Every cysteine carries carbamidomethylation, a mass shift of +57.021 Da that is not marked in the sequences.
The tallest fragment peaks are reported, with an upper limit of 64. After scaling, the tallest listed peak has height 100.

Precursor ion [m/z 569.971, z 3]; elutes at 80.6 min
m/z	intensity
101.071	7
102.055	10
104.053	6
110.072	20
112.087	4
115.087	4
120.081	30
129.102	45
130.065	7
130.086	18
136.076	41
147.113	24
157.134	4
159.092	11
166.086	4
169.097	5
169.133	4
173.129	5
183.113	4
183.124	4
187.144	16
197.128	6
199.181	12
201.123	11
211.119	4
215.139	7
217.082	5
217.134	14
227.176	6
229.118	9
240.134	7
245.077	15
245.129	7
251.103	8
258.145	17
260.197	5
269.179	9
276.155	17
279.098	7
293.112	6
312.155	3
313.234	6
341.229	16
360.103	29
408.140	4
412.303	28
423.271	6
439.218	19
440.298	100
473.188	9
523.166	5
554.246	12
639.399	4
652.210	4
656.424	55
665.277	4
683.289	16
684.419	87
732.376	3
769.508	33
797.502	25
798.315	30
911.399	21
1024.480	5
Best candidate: RALVPFLLDEDYEK (very strong)
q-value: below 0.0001; Protein's organism: Mus musculus; Measured neutral mass: 1706.891 Da
Explained peaks:
147.113 → y1
276.155 → y2
439.218 → y3
554.246 → y4
683.289 → y5
798.315 → y6
911.399 → y7
1024.480 → y8
341.229 → b3
440.298 → b4
269.179 → b5++
684.419 → b6
797.502 → b7
129.102 → y1-H2O
130.086 → y1-NH3
258.145 → y2-H2O
665.277 → y5-H2O
732.376 → y12-NH3++
211.119 → b2-NH3
423.271 → b4-NH3
313.234 → a3
412.303 → a4
656.424 → a6
769.508 → a7
169.133 → internal-VP-CO
197.128 → internal-VP
199.181 → internal-LL-CO
201.123 → internal-LD-CO
217.082 → internal-DE-CO
217.134 → internal-PF-CO
227.176 → internal-LL
229.118 → internal-LD
245.077 → internal-DE
245.129 → internal-PF
251.103 → internal-DY-CO
279.098 → internal-DY
293.112 → internal-YE
360.103 → internal-DED
408.140 → internal-EDY
473.188 → internal-LDED
523.166 → internal-DEDY
102.055 → E immonium
112.087 → R-NH3 immonium
120.081 → F immonium
136.076 → Y immonium

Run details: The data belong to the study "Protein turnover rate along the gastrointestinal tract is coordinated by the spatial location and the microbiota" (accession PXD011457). Material from Mus musculus was analysed. The sample: fraction: SAX fraction pH 3. The peptides result from digestion with trypsin. Note that fragmentation was by HCD.